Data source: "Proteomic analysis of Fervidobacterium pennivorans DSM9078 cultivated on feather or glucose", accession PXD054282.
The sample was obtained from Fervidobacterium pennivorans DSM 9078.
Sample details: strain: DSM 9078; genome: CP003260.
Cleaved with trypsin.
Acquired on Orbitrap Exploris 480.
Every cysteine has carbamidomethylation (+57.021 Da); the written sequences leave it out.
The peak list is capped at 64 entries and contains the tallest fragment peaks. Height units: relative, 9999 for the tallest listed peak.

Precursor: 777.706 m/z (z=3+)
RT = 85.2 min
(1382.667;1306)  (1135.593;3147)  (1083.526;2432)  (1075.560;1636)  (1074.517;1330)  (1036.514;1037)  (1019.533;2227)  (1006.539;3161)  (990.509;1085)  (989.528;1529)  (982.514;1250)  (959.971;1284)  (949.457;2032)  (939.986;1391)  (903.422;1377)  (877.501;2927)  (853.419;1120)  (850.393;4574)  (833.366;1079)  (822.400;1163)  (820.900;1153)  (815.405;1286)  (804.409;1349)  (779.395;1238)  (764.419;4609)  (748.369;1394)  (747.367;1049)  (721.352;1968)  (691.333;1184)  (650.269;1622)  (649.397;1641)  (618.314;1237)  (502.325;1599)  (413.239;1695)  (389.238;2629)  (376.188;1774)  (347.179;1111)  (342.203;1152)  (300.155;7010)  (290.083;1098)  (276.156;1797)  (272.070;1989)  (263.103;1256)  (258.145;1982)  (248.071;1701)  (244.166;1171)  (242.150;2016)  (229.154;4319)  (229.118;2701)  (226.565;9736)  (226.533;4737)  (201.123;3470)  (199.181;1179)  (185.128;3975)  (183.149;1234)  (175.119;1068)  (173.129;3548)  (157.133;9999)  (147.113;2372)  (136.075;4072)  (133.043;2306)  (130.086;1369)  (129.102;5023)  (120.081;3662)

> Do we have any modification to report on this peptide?
Modifications to report: none.

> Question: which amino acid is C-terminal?
It is lysine (K).

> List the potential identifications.
SLKDNYEVSCEEIDFLIEK, 0.99

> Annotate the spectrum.
y1 +K (147.113); y2 +E (276.156); y3 +I (389.238); y4 +L (502.325); y5 +F (649.397); y6 +D (764.419); y7 +I (877.501); y8 +E (1006.539); y9 +E (1135.593); y11 +SC (1382.667); b2 +SL (201.123); b6 (721.352); b7 +E (850.393); b8 +V (949.457); y1-H2O (129.102); y1-NH3 (130.086); y2-H2O (258.145); y8-NH3 (989.528); b7-NH3 (833.366); a2 (173.129); a7 (822.400); int. IDF (376.188); Imm-F (120.081); Imm-C(cam) (133.043); Imm-Y (136.075)

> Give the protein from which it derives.
Galactokinase (Ferpe_0844, H9UBR7), residues 275 to 293.